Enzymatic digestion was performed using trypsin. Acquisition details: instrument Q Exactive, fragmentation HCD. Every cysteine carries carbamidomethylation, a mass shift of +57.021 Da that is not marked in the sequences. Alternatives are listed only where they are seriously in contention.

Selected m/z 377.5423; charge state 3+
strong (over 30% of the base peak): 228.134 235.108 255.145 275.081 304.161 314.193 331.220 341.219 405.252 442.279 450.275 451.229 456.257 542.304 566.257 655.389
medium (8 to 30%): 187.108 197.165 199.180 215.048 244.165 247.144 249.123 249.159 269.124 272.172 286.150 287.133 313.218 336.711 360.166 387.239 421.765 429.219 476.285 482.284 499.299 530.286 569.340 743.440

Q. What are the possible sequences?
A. ACGGLIIDRR [almost certain, 99%]

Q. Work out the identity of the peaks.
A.
m/z 331.22: y2
m/z 336.71: y5^2+
m/z 421.77: y7^2+
m/z 450.28: y8^2+
m/z 530.29: y9^2+
m/z 314.19: y2-17
m/z 429.22: y3-17
m/z 542.30: y4-17
m/z 655.39: y5-17
m/z 228.13: internal-GGL
m/z 275.08: internal-CGG
m/z 341.22: internal-GGLI